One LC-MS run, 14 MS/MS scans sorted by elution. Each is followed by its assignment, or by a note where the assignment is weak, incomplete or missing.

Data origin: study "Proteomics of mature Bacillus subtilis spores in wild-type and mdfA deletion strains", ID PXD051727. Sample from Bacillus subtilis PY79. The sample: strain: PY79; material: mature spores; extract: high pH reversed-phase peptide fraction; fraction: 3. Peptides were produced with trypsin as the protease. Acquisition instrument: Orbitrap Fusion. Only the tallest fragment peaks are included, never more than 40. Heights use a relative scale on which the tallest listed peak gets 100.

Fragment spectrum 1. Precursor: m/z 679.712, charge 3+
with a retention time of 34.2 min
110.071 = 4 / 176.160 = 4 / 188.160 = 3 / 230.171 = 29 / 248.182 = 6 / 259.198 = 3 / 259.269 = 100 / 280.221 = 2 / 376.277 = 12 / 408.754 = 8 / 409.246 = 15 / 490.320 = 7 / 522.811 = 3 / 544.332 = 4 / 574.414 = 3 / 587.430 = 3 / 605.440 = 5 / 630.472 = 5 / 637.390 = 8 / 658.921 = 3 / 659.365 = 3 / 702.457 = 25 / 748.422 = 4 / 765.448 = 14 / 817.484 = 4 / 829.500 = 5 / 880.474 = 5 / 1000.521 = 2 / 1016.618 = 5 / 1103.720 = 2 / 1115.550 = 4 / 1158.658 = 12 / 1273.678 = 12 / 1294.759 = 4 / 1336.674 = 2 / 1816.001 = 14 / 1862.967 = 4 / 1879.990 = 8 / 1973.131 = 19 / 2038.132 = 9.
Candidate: (tmt)-K(tmt)N(deam)DVQNNQFNK(tmt)
Estimated confidence: almost certain
Calculated mass: 2036.1259 Da; Protein's organism: Bacillus subtilis; Observed mass: 2036.114 Da
Labelled peaks:
mz,ion
376.277,y1
490.320,y2
637.390,y3
765.448,y4
587.430,b1
702.457,b2
817.484,b3
409.246,b3++
522.811,b5++
1158.658,b6
748.422,y4-NH3
230.171,intact tag

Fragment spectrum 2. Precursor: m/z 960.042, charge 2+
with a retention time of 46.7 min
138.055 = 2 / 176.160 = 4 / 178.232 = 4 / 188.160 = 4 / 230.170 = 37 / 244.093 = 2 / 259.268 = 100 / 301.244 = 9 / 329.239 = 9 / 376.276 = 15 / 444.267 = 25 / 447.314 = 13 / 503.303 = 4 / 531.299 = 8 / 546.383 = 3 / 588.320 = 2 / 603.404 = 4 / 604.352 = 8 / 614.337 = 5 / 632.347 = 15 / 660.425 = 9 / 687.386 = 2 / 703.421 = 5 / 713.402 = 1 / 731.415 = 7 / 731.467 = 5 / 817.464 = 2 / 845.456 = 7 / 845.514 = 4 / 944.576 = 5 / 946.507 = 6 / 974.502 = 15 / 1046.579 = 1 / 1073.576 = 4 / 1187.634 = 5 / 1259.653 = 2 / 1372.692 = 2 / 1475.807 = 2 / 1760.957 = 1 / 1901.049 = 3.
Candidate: (tmt)-VDSTVNEVNAGGVAK(tmt) isolated at M+1
Estimated confidence: almost certain
Calculated mass: 1917.0573 Da; Protein's organism: Bacillus subtilis; Observed mass: 1918.069 Da (M+1 peak)
Labelled peaks:
mz,ion
376.276,y1
447.314,y2
546.383,y3
603.404,y4
660.425,y5
731.467,y6
845.514,y7
944.576,y8
329.239,b1
444.267,b2
531.299,b3
632.347,b4
731.415,b5
845.456,b6
974.502,b7
1073.576,b8
1372.692,b12
614.337,b4-H2O
713.402,b5-H2O
301.244,a1
503.303,a3
604.352,a4
703.421,a5
817.464,a6
946.507,a7
244.093,NE internal
230.170,intact tag

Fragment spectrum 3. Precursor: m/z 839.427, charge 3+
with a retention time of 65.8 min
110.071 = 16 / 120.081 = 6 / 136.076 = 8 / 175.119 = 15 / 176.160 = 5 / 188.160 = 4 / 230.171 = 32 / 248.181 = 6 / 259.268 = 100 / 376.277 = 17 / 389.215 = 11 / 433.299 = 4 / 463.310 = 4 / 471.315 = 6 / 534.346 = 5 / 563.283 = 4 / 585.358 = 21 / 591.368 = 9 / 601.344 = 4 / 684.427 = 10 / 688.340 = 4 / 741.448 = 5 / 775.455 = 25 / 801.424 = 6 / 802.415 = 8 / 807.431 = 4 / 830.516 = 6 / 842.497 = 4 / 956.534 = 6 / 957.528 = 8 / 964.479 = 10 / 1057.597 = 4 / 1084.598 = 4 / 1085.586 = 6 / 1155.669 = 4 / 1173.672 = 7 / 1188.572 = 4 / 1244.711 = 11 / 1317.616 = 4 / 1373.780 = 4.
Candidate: (tmt)-AGLNVGTN(deam)QLESHYLAGGNVDR isolated at M+1
Estimated confidence: highly likely
Calculated mass: 2514.2666 Da; Protein's organism: Bacillus subtilis; Observed mass: 2515.259 Da (M+1 peak)
Labelled peaks:
mz,ion
175.119,y1
389.215,y3
688.340,y7
801.424,y8
1188.572,y11
1317.616,y12
471.315,b3
585.358,b4
684.427,b5
741.448,b6
842.497,b7
957.528,b8
1085.586,b9
110.071,immonium H
136.076,immonium Y
230.171,intact tag

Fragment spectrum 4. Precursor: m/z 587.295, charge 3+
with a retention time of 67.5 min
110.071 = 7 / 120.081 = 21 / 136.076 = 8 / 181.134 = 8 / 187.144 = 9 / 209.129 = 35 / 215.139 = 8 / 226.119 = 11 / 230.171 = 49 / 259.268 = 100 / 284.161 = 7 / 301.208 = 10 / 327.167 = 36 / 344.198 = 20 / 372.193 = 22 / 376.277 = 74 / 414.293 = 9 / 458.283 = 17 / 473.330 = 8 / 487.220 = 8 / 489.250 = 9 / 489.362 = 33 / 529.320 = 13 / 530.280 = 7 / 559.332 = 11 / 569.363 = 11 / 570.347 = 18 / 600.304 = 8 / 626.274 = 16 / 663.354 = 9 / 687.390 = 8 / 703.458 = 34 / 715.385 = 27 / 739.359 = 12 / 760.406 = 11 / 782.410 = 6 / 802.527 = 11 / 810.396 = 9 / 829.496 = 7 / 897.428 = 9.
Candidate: (tmt)-AIN(deam)GEFSAIQC(cam)YR isolated at M+1
Estimated confidence: more likely than not
Observed mass: 1758.863 Da (M+1 peak)
Labelled peaks:
mz,ion
626.274,y4
739.359,y5
810.396,y6
897.428,y7
301.208,b1
414.293,b2
529.320,b3
715.385,b5
687.390,a5
120.081,immonium F
136.076,immonium Y
230.171,intact tag

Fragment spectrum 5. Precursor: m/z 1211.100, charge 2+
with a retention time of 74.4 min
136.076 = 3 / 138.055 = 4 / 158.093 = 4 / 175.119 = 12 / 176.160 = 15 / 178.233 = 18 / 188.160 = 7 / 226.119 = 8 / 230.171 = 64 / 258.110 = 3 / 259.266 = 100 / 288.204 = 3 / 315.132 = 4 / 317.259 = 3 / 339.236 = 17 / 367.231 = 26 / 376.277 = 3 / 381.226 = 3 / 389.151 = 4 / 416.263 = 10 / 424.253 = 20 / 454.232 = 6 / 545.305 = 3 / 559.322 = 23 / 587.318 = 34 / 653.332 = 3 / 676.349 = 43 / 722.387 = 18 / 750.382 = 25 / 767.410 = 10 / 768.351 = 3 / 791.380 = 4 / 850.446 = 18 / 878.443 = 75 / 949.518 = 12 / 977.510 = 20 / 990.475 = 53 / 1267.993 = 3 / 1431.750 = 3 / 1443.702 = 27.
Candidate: (tmt)-HGYYQVPQLDAQDMEQLR isolated at M+1
Estimated confidence: almost certain
Calculated mass: 2419.1793 Da; Protein's organism: Bacillus subtilis; Observed mass: 2420.185 Da (M+1 peak)
Labelled peaks:
mz,ion
175.119,y1
288.204,y2
416.263,y3
545.305,y4
676.349,y5
791.380,y6
990.475,y8
1443.702,y12
367.231,b1
424.253,b2
587.318,b3
750.382,b4
878.443,b5
977.510,b6
158.093,y1-NH3
339.236,a1
559.322,a3
722.387,a4
850.446,a5
949.518,a6
226.119,PQ internal
258.110,EQ internal
315.132,DAQ internal
389.151,MEQ internal
454.232,PQLD internal
653.332,PQLDAQ internal
136.076,immonium Y
230.171,intact tag

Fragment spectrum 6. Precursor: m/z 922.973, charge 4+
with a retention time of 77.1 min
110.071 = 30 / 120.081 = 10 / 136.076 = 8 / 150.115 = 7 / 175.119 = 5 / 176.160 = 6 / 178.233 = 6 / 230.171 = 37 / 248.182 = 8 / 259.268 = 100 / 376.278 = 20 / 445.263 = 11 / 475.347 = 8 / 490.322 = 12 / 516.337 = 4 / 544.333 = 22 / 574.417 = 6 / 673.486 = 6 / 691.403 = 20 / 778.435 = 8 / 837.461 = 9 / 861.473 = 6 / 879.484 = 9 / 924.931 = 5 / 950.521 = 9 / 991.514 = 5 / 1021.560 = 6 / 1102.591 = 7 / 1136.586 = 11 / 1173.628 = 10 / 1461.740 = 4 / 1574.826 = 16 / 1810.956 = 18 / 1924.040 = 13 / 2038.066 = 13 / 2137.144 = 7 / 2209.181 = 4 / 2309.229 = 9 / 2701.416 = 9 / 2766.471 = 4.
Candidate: (tmt)-SQVFSTAADNQTAVDIHVLQGERPMSADNK(tmt) isolated at M+1
Estimated confidence: about even
Not ruled out: (tmt)-SQVFSTAADN(deam)QTAVDIHVLQGERPMSADNK(tmt) (less likely); (tmt)-SQVFSTAADNQ(deam)TAVDIHVLQGERPMSADNK(tmt) (less likely)
Protein's organism: Bacillus subtilis; Observed mass: 3687.863 Da (M+1 peak)
Labelled peaks (top candidate):
mz,ion
376.278,y1
490.322,y2
991.514,y7
1461.740,y11
1574.826,y12
1810.956,y14
1924.040,y15
2209.181,y18
445.263,b2
544.333,b3
691.403,b4
778.435,b5
879.484,b6
950.521,b7
1021.560,b8
1136.586,b9
861.473,b6-H2O
516.337,a3
110.071,immonium H
120.081,immonium F
230.171,intact tag

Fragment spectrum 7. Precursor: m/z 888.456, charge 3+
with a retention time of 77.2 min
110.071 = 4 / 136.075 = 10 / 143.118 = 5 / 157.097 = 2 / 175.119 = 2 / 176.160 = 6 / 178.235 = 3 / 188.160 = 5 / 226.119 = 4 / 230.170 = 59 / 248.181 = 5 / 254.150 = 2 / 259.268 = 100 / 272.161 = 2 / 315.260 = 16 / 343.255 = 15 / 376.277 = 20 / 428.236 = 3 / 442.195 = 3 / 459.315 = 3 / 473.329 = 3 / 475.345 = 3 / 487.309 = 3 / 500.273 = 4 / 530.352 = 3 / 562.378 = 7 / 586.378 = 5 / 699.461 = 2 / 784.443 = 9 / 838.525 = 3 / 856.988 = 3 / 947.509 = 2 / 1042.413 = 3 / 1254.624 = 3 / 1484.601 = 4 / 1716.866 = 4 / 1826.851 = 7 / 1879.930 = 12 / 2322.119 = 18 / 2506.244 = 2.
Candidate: (tmt)-LPQTDYPAASEQASDYISVK(tmt) and a sodium ion in place of a proton (+21.982 Da), position not fixed by the fragments
Estimated confidence: about even
Observed mass: 2662.346 Da
Labelled peaks:
mz,ion
376.277,y1
475.345,y2
562.378,y3
838.525,y5
1716.866,y14
1879.930,y15
343.255,b1
784.443,b5
947.509,b6
315.260,a1
442.195,PQTD internal
136.075,immonium Y
230.170,intact tag

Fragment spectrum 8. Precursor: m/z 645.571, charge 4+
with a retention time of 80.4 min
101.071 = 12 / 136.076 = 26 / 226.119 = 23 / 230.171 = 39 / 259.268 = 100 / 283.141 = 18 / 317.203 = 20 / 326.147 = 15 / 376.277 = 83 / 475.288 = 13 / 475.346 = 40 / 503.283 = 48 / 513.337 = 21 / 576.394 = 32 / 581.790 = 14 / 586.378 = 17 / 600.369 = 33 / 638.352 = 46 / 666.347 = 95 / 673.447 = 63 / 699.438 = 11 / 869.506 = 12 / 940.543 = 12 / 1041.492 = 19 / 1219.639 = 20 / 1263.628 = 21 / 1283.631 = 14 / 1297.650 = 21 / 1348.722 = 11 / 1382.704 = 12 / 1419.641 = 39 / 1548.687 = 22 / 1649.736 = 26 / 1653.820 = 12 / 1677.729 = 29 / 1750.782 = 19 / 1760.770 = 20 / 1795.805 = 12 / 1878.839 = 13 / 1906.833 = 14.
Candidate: (tmt)-SWYPYDQLDEETQPTVK(tmt) and a sodium ion in place of a proton (+21.982 Da), position not fixed by the fragments
Estimated confidence: highly likely
Protein's organism: Bacillus subtilis; Observed mass: 2578.255 Da
Labelled peaks:
mz,ion
376.277,y1
475.346,y2
576.394,y3
673.447,y4
1297.650,y9
1653.820,y12
317.203,b1
503.283,b2
666.347,b3
1041.492,b6
1419.641,b9
1548.687,b10
1677.729,b11
1906.833,b13
1760.770,b12-H2O
475.288,a2
638.352,a3
1649.736,a11
1878.839,a13
226.119,QP internal
101.071,immonium Q
136.076,immonium Y
230.171,intact tag

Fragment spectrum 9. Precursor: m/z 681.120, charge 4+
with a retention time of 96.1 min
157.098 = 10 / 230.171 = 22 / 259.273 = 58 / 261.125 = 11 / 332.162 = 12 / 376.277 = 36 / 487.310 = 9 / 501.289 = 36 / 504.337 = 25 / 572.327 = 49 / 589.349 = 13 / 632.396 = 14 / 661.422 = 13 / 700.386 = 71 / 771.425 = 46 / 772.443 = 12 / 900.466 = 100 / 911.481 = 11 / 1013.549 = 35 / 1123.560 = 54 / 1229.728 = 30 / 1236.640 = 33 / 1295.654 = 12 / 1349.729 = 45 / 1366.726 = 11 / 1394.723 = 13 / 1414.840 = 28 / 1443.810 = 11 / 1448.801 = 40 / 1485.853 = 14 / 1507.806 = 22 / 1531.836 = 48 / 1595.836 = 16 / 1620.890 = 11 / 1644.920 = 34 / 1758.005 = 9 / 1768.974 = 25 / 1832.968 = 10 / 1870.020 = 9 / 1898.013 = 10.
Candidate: (tmt)-EAAAQAEIIM(ox)VLLPDEQQQK(tmt) with a sodium ion in place of a proton (+21.982 Da); the site is not settled
Estimated confidence: highly likely
Protein's organism: Bacillus subtilis; Observed mass: 2720.451 Da
Labelled peaks:
mz,ion
376.277,y1
504.337,y2
632.396,y3
1123.560,y7
1236.640,y8
1349.729,y9
1448.801,y10
1595.836,y11
501.289,b3
572.327,b4
700.386,b5
771.425,b6
900.466,b7
1013.549,b8
1832.968,b15
487.310,y2-NH3
1531.836,y11-CH4SO
1644.920,y12-CH4SO
1758.005,y13-CH4SO
1768.974,b15-CH4SO
1898.013,b16-CH4SO
230.171,intact tag

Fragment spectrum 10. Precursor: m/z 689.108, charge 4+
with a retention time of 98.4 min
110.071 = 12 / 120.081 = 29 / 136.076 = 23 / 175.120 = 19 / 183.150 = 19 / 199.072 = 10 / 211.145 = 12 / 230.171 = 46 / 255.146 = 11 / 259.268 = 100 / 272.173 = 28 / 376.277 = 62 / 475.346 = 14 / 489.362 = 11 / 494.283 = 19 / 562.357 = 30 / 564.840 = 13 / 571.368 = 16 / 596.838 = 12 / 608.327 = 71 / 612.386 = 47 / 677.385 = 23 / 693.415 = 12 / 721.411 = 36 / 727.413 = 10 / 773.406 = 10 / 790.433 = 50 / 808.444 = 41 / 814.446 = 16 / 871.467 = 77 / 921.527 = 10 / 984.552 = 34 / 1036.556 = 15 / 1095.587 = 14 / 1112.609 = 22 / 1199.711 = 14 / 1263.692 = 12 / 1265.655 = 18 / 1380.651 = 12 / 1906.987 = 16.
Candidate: (tmt)-TYNLSLDN(deam)GGDFIQIGSDGGLLPR isolated at M+1
Estimated confidence: highly likely
Calculated mass: 2751.3918 Da; Protein's organism: Bacillus subtilis; Observed mass: 2752.403 Da (M+1 peak)
Labelled peaks:
mz,ion
175.120,y1
272.173,y2
612.386,y6
727.413,y7
814.446,y8
871.467,y9
984.552,y10
1112.609,y11
494.283,b2
608.327,b3
721.411,b4
808.444,b5
921.527,b6
1036.556,b7
1380.651,b11
255.146,y2-NH3
1095.587,y11-NH3
790.433,b5-H2O
693.415,a4
183.150,LP-CO internal
211.145,LP internal
120.081,immonium F
136.076,immonium Y
230.171,intact tag

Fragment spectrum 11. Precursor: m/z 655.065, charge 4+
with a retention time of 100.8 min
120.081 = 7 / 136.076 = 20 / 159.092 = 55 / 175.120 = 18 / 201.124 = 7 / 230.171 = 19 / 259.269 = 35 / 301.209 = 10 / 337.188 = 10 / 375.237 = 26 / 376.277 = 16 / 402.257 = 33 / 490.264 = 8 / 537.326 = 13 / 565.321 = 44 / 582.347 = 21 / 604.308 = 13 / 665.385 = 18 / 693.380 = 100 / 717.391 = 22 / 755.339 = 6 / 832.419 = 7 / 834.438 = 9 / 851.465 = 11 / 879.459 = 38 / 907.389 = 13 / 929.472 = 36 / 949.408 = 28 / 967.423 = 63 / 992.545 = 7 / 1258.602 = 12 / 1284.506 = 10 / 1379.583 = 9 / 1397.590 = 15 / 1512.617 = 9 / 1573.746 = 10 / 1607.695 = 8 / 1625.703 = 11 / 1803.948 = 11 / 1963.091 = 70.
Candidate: (tmt)-ATYQWLIDISDDPDLNDSLR with a potassium ion in place of a proton (+37.956 Da) (unlocalised)
Estimated confidence: highly likely
Protein's organism: Bacillus subtilis; Observed mass: 2616.231 Da
Labelled peaks:
mz,ion
175.120,y1
375.237,y3
490.264,y4
604.308,y5
717.391,y6
832.419,y7
929.472,y8
1284.506,y11
1397.590,y12
1512.617,y13
1625.703,y14
301.209,b1
402.257,b2
565.321,b3
693.380,b4
879.459,b5
992.545,b6
1379.583,y12-H2O
1607.695,y14-H2O
537.326,a3
665.385,a4
851.465,a5
201.124,IS internal
136.076,immonium Y
159.092,immonium W
230.171,intact tag

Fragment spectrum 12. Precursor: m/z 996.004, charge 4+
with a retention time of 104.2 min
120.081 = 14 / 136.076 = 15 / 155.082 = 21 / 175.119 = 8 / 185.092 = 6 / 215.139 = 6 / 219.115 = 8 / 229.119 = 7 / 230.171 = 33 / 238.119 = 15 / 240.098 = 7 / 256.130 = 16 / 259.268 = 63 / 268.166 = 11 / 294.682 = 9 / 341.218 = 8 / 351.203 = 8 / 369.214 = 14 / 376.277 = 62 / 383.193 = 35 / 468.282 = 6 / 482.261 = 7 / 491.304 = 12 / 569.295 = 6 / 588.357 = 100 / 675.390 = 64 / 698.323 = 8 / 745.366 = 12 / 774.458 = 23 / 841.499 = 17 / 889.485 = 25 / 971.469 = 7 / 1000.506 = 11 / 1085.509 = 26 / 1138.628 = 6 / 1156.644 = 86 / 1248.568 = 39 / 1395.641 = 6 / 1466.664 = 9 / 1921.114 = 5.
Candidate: M(ox)VLDRNPENYFAEVEQATFSPGTLVPGIDVSPDK(tmt)
Estimated confidence: highly likely
Calculated mass: 3979.9716 Da; Protein's organism: Bacillus subtilis; Observed mass: 3979.987 Da
Labelled peaks:
mz,ion
376.277,y1
491.304,y2
588.357,y3
294.682,y3++
675.390,y4
774.458,y5
889.485,y6
1156.644,y9
745.366,b6
971.469,b8
1085.509,b9
1248.568,b10
1395.641,b11
698.323,b11++
1466.664,b12
1138.628,y9-H2O
219.115,a2
155.082,PG internal
185.092,SP internal
215.139,TL internal
229.119,LD internal
238.119,PGT-H2O internal
256.130,PGT internal
268.166,PGI internal
369.214,PGTL internal
383.193,PGID internal
468.282,PGTLV internal
482.261,PGIDV internal
569.295,PGIDVS internal
120.081,immonium F
136.076,immonium Y
230.171,intact tag

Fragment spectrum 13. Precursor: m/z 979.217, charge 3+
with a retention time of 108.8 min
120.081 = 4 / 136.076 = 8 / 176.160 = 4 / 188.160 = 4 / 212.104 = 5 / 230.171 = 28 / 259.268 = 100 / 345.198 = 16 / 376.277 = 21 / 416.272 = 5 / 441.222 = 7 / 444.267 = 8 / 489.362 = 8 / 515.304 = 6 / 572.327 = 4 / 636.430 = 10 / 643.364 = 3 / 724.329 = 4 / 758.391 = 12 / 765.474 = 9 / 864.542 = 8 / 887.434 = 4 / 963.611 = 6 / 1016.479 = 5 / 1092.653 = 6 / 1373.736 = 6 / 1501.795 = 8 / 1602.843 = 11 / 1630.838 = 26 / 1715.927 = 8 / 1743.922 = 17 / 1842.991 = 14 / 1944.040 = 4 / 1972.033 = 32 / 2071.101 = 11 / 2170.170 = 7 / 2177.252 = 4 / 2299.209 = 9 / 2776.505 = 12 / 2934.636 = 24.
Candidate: (tmt)-DVAGADEEK(tmt)QELVEVVEFLK(tmt) isolated at M+1
Estimated confidence: almost certain
Calculated mass: 2933.6206 Da; Protein's organism: Bacillus subtilis; Observed mass: 2934.629 Da (M+1 peak)
Labelled peaks:
mz,ion
376.277,y1
489.362,y2
636.430,y3
765.474,y4
864.542,y5
963.611,y6
1092.653,y7
2177.252,y14
345.198,b1
444.267,b2
515.304,b3
572.327,b4
643.364,b5
758.391,b6
887.434,b7
1016.479,b8
1373.736,b9
1501.795,b10
1630.838,b11
1743.922,b12
1842.991,b13
1972.033,b14
2071.101,b15
2170.170,b16
2299.209,b17
416.272,a2
1602.843,a11
1715.927,a12
1944.040,a14
2934.636,precursor
120.081,immonium F
230.171,intact tag

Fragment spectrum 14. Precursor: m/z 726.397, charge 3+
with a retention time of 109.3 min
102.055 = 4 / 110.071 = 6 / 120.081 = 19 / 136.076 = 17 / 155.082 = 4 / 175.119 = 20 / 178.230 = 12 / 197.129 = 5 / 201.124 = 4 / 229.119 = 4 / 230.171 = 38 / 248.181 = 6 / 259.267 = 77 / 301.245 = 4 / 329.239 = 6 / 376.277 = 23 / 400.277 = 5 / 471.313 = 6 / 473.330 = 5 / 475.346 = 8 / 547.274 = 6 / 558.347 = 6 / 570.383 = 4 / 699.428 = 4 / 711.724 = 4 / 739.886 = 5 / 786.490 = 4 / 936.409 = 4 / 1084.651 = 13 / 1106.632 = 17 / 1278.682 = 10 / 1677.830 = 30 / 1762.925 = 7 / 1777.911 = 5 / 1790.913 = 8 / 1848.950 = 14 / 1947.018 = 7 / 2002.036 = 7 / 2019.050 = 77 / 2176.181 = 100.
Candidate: (tmt)-VAAVEAEGDAQTGINIVLR, carrying a sodium ion in place of a proton (+21.982 Da) at an undetermined site
Estimated confidence: highly likely
Protein's organism: Bacillus subtilis; Observed mass: 2176.169 Da
Labelled peaks:
mz,ion
175.119,y1
1084.651,y10
739.886,y14++
1777.911,y17
1848.950,y18
329.239,b1
400.277,b2
471.313,b3
570.383,b4
699.428,b5
1677.830,b15
1790.913,b16
301.245,a1
1762.925,a16
102.055,immonium E
230.171,intact tag